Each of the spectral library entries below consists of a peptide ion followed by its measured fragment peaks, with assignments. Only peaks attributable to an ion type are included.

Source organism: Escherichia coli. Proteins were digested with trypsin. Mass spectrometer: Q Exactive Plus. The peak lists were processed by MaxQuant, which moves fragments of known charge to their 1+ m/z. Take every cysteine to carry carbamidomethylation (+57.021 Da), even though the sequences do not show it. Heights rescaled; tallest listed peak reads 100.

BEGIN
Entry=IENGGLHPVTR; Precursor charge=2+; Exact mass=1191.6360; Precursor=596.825
175.12	5 [y1]
215.14	32 [a2]
243.13	24 [b2]
472.29	100 [y4]
475.76	51 [y9++]
531.28	6 [y10-H2O++]
540.28	33 [y10++]
609.35	31 [y5]
693.37	5 [a7]
721.36	9 [b7]
779.44	8 [y7]
836.48	11 [y8]
950.52	64 [y9]
END
Certainty: secure

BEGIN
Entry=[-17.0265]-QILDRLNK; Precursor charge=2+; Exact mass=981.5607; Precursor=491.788
129.10	15 [y1-H2O]
130.09	4 [y1-NH3]
147.11	6 [y1]
197.13	12 [a2]
225.12	1 [b2]
244.13	2 [y2-NH3]
261.16	4 [y2]
265.67	1 [y4++]
371.22	1 [y6-NH3++]
482.78	1 [precursor-H2O++]
483.27	3 [precursor-NH3++]
530.34	4 [y4]
609.33	9 [b5]
628.34	4 [y5-NH3]
645.37	7 [y5]
694.42	1 [a6]
722.42	7 [b6]
758.45	14 [y6]
982.57	100 [precursor]
END
Certainty: secure